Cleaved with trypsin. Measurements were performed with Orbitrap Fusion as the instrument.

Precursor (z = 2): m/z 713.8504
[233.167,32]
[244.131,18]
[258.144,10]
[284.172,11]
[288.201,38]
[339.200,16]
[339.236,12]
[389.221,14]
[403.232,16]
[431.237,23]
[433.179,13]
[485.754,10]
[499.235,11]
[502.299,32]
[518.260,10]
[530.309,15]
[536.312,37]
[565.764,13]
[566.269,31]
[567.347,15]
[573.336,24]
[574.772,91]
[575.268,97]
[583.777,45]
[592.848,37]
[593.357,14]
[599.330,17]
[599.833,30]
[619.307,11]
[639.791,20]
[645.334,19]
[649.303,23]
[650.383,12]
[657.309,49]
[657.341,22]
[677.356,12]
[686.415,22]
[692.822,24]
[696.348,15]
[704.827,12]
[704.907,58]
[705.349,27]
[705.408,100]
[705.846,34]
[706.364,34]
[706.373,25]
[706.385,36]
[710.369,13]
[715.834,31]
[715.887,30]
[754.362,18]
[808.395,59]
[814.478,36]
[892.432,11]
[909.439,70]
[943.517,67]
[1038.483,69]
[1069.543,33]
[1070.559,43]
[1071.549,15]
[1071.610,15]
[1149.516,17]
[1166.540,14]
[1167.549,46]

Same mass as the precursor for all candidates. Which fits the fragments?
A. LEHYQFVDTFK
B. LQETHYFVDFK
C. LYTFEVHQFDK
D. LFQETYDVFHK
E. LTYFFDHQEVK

Choose D, LFQETYDVFHK. b and y ions with a match: 1 for A, 1 for B, 1 for C, 13 for D and 1 for E.

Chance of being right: 0.99
Marked peaks: 575.268 y9-NH3++ | 574.772 y9-H2O++ | 909.439 y7 | 1038.483 y8 | 808.395 y6 | 657.309 y10++ | 583.777 y9++ | 705.846 p-NH3++ isotope | 233.167 a2 | 705.349 p-NH3++ | 431.237 y3 | 645.334 y5 | 1149.516 y9-NH3 | 530.309 y4 | 389.221 b3 | 1166.540 y9 | 619.307 b5 | 892.432 y7-NH3 | 284.172 y2 | 518.260 b4